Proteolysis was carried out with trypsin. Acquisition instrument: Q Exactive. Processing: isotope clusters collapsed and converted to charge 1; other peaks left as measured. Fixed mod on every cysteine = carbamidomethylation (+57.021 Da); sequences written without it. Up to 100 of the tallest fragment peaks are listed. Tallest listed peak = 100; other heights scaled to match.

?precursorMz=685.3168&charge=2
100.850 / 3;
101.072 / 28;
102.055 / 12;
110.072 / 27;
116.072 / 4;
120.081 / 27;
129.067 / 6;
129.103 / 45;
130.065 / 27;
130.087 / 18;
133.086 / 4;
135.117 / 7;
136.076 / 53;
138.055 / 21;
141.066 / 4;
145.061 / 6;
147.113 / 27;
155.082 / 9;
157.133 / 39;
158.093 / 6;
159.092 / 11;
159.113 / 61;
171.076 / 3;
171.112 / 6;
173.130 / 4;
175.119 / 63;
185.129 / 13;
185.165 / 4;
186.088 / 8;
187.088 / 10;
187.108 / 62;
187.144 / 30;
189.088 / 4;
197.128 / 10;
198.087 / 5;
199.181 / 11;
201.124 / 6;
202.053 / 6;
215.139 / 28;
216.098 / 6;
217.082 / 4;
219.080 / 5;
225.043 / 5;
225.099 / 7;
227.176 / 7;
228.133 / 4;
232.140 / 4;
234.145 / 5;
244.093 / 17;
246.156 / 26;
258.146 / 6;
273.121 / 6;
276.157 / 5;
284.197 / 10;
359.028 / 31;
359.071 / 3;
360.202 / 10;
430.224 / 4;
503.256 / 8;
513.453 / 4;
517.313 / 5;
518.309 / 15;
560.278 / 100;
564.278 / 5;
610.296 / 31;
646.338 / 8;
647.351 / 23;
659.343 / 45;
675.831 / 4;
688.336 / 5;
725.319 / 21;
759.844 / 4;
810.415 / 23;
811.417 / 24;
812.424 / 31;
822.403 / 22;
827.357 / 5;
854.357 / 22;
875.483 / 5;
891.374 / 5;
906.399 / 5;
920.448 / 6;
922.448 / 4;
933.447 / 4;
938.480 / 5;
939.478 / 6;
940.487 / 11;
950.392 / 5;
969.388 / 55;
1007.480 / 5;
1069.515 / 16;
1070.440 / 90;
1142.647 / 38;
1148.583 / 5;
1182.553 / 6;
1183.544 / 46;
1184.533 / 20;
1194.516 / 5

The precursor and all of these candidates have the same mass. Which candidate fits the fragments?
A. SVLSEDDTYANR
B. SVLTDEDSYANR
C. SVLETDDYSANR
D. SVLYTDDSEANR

Candidate B, SVLTDEDSYANR.

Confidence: 98%
Assigned peaks: 175.119: y1 | 360.202: y3 | 610.296: y5 | 725.319: y6 | 854.357: y7 | 969.388: y8 | 1070.440: y9 | 1183.544: y10 | 187.108: b2 | 158.093: y1-17 | 159.113: a2 | 102.055: imm E | 136.076: imm Y